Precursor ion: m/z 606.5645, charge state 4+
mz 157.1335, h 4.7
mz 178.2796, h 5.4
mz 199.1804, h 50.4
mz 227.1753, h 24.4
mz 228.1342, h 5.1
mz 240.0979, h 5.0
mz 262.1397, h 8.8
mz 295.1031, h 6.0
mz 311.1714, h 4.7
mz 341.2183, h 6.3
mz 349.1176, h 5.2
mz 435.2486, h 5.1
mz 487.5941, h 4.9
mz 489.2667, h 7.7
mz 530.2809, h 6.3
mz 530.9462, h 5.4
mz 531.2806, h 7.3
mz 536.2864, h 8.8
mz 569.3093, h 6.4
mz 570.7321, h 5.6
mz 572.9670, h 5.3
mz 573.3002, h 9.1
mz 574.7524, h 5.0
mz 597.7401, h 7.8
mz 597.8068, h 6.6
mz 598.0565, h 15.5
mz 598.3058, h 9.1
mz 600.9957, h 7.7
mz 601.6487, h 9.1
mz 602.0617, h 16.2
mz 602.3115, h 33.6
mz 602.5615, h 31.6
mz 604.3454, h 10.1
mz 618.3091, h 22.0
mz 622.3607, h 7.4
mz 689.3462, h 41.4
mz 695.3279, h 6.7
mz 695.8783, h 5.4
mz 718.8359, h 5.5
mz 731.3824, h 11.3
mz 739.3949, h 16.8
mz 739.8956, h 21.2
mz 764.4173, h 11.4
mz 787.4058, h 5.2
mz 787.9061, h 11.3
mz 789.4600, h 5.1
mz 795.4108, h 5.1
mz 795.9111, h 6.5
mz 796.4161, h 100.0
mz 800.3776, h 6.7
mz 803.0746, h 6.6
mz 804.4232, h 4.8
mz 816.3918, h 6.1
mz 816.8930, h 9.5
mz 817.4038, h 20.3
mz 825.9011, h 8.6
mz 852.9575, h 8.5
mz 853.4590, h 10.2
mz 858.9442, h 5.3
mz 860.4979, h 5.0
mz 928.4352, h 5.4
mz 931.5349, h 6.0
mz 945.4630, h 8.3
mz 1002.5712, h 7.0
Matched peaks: y2 +DK 262.1397, y4 +QV 489.2667, y5 +E 618.3091, y6 +A 689.3462, y7 +Q 817.4038, y8 +Q 945.4630, b14^2 739.8956, b15^3 +Q 536.2864, y7-NH3 800.3776, y8-NH3 928.4352, b7-NH3 622.3607, b14-NH3^2 731.3824, b15-NH3^2 795.4108, b16-H2O^2 858.9442, prec-H2O^4 602.0617, prec-NH3^4 602.3115, int. GGL 228.1342, int. GLGI 341.2183, prec-NH3^4 isotope 602.5615, b15-NH3^2 isotope 795.9111
Candidates:
- QGGLGIIHKNMSIEQQAEQVDK [90%]
Mass error: +0.6 ppm | Bonds covered: 6 of 21 | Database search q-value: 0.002 | Source protein: Inosine-5'-monophosphate dehydrogenase (guaB, P21879) | Residues: 66-87

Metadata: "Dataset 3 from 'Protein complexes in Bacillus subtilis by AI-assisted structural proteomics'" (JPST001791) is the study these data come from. The specimen is from Bacillus subtilis subsp. subtilis str. 168. Cells crosslinked in suspension with DSSO, lysed; soluble proteome fractionated by protein SEC into pools; tryptic digestion; crosslinked peptides enriched by SCX and separated by peptide SEC; Orbitrap Fusion Lumos or Q Exactive HF LC-MS/MS. The sample: strain: 168; material: cells, soluble proteome; treatment: in-cell crosslinking with DSSO; extract: crosslinked peptides enriched by cation exchange and size exclusion chromatography. Protease: trypsin. Acquisition was done on Orbitrap Fusion Lumos.